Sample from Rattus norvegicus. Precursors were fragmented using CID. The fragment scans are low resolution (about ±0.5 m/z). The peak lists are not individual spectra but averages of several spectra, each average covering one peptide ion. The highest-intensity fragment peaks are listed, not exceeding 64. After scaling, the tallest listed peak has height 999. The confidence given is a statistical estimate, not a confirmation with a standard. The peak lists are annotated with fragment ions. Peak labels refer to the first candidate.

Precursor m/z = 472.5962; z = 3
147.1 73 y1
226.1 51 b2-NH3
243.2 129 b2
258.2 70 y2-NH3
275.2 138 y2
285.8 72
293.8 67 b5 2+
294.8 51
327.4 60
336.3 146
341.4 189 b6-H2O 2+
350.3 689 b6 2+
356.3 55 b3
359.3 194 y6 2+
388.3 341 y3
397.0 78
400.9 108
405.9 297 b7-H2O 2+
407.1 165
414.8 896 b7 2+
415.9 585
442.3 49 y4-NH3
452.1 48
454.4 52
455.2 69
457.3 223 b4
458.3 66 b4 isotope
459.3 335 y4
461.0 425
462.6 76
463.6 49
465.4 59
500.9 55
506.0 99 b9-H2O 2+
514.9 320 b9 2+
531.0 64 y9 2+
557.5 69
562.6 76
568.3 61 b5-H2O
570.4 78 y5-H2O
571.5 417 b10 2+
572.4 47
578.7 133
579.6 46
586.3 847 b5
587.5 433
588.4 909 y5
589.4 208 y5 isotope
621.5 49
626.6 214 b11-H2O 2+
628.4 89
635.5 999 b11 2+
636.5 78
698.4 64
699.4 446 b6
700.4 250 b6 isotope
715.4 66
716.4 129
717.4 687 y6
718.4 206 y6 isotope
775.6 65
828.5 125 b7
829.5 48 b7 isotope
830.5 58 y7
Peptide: NKLTELEEALQK (0.99)
Chemical formula: C61H106N16O22 | Share of listed intensity explained: 74% | Cleavages seen: 10 of 11 | From protein: Keratin, type II cytoskeletal 5 (Krt5, Q6P6Q2) | Location: 426-437 | Protein's organism: Rattus norvegicus